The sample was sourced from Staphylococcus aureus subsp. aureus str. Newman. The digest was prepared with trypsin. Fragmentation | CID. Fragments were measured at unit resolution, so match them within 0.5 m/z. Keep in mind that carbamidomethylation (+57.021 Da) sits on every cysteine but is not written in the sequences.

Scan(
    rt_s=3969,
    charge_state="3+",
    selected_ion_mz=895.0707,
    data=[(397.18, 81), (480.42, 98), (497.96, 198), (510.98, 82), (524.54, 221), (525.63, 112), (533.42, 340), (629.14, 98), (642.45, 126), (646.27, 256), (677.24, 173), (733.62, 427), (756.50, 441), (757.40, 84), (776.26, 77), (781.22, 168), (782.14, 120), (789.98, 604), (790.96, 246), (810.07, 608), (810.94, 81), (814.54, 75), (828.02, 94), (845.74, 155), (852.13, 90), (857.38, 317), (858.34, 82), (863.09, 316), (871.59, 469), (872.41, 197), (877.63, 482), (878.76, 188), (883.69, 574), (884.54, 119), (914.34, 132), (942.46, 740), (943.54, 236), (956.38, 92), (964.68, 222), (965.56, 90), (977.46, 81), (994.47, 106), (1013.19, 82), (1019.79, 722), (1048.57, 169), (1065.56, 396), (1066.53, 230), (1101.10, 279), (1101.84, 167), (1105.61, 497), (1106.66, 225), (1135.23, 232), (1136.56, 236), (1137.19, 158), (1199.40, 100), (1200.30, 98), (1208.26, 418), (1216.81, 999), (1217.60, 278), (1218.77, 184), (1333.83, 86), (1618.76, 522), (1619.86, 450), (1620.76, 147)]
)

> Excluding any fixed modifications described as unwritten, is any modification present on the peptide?
Yes. Mods: a heavy SILAC label on R22.

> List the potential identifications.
{"NHCAYPNHAPTSDIYWNNIETR(+10)": "99%"}

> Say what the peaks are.
397.18 (y3-H2O); 497.96 (b8²⁺); 533.42 (b9²⁺); 642.45 (y5); 646.27 (b5); 733.62 (b13²⁺); 756.50 (y6); 757.40 (y6 iso1); 789.98 (b14²⁺); 810.07 (y13²⁺); 845.74 (y14²⁺); 857.38 (b7); 858.34 (b7 iso1); 871.59 (b15²⁺); 914.34 (y15²⁺); 942.46 (y7); 943.54 (y7 iso1); 964.68 (b16²⁺); 977.46 (b8-NH3); 994.47 (b8); 1019.79 (y17²⁺); 1065.56 (b9); 1066.53 (b9 iso1); 1101.10 (y18²⁺); 1105.61 (y8); 1106.66 (y8 iso1); 1135.23 (b19²⁺); 1136.56 (y19²⁺); 1199.40 (b20²⁺); 1216.81 (y20²⁺); 1333.83 (y10); 1618.76 (y13); 1619.86 (y13 iso1)